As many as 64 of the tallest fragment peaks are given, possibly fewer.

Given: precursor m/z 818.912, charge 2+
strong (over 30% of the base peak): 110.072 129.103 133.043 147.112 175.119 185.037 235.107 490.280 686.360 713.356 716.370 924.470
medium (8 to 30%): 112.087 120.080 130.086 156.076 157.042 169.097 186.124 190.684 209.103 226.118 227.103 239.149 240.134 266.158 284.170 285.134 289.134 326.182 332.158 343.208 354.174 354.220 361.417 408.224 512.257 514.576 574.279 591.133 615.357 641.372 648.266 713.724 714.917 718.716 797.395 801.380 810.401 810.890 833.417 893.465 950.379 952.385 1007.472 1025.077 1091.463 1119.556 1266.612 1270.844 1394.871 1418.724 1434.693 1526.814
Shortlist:
* VRDINDHAPEFPAR [high, 90%]
Modified residues: none
Formula: C71H109N23O22
Share of listed intensity explained: 45%
Bond coverage: 6 of 13
Precursor neutral mass: 1635.809 Da
Marked peaks:
y8 924.47
b6 713.36
immonium H 110.07
y1 175.12
y4 490.28
y6 716.37
b2-17 239.15
y3-17 326.18
y3 343.21
b3-17 354.17
HA internal 209.10
y11 1266.61
precursor-17(2+) 810.40
b10(2+) 574.28
PE internal 227.10
immonium F 120.08
AP internal 169.10
immonium R-17 112.09

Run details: Recorded for this sample: run type: standard. Fragmentation method: HCD. The peptides are synthetic standards.